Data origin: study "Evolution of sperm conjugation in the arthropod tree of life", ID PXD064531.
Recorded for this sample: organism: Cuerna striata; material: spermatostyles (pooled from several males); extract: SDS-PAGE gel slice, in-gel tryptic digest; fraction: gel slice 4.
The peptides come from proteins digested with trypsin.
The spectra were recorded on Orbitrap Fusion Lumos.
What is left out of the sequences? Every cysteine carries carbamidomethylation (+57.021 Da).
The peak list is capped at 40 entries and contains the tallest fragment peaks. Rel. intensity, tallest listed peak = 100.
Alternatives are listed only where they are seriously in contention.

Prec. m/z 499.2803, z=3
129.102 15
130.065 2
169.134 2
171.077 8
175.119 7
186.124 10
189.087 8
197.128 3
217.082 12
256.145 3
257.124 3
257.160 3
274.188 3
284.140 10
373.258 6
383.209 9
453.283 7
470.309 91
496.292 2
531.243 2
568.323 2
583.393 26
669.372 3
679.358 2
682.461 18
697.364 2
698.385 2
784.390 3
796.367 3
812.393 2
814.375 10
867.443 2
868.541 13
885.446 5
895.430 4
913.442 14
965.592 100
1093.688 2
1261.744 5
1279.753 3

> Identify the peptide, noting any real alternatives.
TDEGKPWVLPVVR
Reliability: secure

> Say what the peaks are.
y(8) 965.592
y(4) 470.309
y(5) 583.393
y(6) 682.461
b(8) 913.442
y(7) 868.541
b(2) 217.082
internal PW 284.140
internal GK 186.124
b(7) 814.375
internal PWV 383.209
a(2) 189.087
y(1) 175.119
y(4)-NH3 453.283
y(3) 373.258
y(11)-H2O 1261.744
a(8) 885.446
b(8)-H2O 895.430
internal PW-CO 256.145
y(2)-NH3 257.160
internal PV 197.128
y(2) 274.188
y(11) 1279.753
b(7)-H2O 796.367
internal PV-CO 169.134
internal PWVL 496.292
b(5) 531.243
y(9) 1093.688

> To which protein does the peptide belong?
aspartate transaminase (g.39572, A0A1B6FB09, Cuerna arida), residues 22 to 34.